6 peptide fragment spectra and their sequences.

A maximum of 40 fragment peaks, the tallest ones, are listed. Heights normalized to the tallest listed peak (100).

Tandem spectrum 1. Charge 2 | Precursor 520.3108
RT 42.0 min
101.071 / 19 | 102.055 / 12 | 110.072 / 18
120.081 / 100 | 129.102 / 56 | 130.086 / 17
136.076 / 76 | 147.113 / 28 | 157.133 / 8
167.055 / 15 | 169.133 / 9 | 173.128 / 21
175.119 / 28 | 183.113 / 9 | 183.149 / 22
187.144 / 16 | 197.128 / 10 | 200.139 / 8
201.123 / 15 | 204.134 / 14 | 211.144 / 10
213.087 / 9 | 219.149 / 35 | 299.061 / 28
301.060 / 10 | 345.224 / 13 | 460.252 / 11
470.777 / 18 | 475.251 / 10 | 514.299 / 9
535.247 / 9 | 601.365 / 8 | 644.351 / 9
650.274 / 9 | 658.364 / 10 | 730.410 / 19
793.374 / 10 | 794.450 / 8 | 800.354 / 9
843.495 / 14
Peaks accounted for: 147.113 [y1]; 204.134 [y2]; 601.365 [y6]; 730.410 [y7]; 843.495 [y8]; 470.777 [y9++]; 197.128 [b2]; 129.102 [y1-H2O]; 130.086 [y1-NH3]; 169.133 [a2]; 101.071 [imm(Q)]; 102.055 [imm(E)]
Putative peptide: VPLEGQVIGK
Confidence in the match: 0.99
Neutral mass: 1038.607 Da | Order taken from the database: G5-I8

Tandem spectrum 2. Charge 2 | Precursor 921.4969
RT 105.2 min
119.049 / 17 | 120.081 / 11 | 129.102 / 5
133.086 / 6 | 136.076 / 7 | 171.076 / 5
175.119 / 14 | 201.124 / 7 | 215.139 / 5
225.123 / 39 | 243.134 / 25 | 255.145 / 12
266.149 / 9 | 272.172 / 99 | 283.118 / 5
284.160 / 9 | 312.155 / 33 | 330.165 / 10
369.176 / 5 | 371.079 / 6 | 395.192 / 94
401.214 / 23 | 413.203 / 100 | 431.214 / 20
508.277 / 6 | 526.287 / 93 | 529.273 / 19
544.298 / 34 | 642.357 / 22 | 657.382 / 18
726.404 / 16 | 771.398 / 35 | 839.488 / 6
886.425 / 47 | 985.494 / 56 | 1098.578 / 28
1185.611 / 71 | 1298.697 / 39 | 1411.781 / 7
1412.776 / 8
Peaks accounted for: 175.119 [y1]; 272.172 [y2]; 401.214 [y3]; 529.273 [y4]; 642.357 [y5]; 771.398 [y6]; 886.425 [y7]; 985.494 [y8]; 1098.578 [y9]; 1185.611 [y10]; 1298.697 [y11]; 1411.781 [y12]; 243.134 [b2]; 330.165 [b3]; 431.214 [b4]; 544.298 [b5]; 657.382 [b6]; 255.145 [y2-NH3]; 225.123 [b2-H2O]; 312.155 [b3-H2O]; 413.203 [b4-H2O]; 526.287 [b5-H2O]; 726.404 [b7-H2O]; 839.488 [b8-H2O]; 215.139 [a2]; 201.124 [internal LS]; 1412.776 [y12 M+1]
Putative peptide: (ac)-SLSTLLSLVDELQEPR
Confidence in the match: 0.99
Neutral mass: 1840.979 Da | Order taken from the database: S1-L2

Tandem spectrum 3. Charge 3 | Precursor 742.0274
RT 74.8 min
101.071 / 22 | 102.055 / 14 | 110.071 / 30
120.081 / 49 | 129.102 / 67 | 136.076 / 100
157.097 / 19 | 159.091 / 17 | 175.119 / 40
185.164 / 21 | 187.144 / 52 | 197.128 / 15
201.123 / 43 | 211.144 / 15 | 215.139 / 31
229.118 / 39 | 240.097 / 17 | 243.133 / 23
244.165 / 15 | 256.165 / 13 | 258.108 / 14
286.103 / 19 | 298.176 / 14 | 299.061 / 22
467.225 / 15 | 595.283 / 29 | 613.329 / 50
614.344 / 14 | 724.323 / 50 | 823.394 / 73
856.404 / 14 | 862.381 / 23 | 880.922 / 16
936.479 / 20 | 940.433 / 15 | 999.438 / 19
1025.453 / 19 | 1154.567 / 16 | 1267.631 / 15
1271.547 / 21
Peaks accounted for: 175.119 [y1]; 862.381 [y9]; 999.438 [y10]; 856.404 [y16++]; 157.097 [b2]; 256.165 [b3]; 129.102 [a2]; 101.071 [imm(Q)]; 102.055 [imm(E)]; 110.071 [imm(H)]
Putative peptide: GVVEQLELEIDHGMGGEQGAR
Confidence in the match: 0.90
Neutral mass: 2223.060 Da | Order taken from the database: G1-V2, E4-Q5, L6-D11, G13-A20

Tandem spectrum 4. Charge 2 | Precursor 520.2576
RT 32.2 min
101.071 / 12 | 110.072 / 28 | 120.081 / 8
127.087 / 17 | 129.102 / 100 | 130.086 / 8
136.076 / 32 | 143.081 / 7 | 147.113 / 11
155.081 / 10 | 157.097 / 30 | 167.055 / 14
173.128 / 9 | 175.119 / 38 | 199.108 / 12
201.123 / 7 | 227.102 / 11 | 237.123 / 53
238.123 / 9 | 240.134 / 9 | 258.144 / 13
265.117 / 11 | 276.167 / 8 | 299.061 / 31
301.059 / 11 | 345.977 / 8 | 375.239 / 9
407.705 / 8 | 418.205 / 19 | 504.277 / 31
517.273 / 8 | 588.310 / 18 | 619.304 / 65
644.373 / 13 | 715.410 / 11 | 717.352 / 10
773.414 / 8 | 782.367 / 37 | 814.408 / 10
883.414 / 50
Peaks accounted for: 175.119 [y1]; 276.167 [y2]; 375.239 [y3]; 504.277 [y4]; 619.304 [y5]; 782.367 [y6]; 883.414 [y7]; 157.097 [b2]; 258.144 [b3]; 240.134 [b3-H2O]; 129.102 [a2]; 173.128 [internal VT-CO]; 201.123 [internal VT]; 237.123 [internal TY-CO]; 265.117 [internal TY]; 136.076 [imm(Y)]
Putative peptide: GVTYDEVTR
Confidence in the match: 0.99
Neutral mass: 1038.501 Da | Order taken from the database: G1-V2

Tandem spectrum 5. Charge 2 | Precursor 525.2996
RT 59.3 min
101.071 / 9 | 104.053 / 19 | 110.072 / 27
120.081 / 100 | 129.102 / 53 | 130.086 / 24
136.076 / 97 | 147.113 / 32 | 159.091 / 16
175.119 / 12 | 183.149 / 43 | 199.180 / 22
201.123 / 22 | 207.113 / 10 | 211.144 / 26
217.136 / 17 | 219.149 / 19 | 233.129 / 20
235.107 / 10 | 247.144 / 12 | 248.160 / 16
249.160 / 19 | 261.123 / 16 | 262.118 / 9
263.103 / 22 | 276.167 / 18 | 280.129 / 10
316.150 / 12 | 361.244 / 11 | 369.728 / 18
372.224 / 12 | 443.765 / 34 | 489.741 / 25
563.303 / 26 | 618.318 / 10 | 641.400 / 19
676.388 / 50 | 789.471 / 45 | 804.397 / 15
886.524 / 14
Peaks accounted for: 147.113 [y1]; 248.160 [y2]; 361.244 [y3]; 563.303 [y5]; 676.388 [y6]; 789.471 [y7]; 886.524 [y8]; 443.765 [y8++]; 261.123 [b2]; 129.102 [y1-H2O]; 130.086 [y1-NH3]; 233.129 [a2]; 316.150 [internal LSD]; 136.076 [imm(Y)]
Putative peptide: YPLLSDLTK
Confidence in the match: 0.99
Neutral mass: 1048.585 Da | Order taken from the database: S5-D6

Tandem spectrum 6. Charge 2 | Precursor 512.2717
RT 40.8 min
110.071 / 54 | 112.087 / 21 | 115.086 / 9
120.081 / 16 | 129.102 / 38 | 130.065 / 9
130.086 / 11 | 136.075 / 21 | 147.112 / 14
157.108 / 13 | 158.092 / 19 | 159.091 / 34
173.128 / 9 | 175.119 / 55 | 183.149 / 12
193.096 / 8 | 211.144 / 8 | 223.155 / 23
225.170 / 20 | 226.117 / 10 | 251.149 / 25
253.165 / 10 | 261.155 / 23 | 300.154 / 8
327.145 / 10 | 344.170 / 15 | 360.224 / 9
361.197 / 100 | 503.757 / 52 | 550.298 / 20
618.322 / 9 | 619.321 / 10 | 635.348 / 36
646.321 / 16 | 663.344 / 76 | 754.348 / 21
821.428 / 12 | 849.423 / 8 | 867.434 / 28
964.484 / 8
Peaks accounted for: 175.119 [y1]; 361.197 [y2]; 754.348 [y5]; 867.434 [y6]; 663.344 [b5]; 849.423 [b6]; 157.108 [y1-H2O]; 158.092 [y1-NH3]; 344.170 [y2-NH3]; 253.165 [b2-NH3]; 646.321 [b5-NH3]; 635.348 [a5]; 821.428 [a6]; 503.757 [precursor-NH3++]; 112.087 [imm(R-NH3)]; 136.075 [imm(Y)]; 159.091 [imm(W)]
Putative peptide: RLYTEWR
Confidence in the match: 0.99
Neutral mass: 1022.529 Da | Order taken from the database: Y3-E5

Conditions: Sample: Drosophila melanogaster. Cleavage enzyme: trypsin. Spectra from Q Exactive, fragmentation method HCD.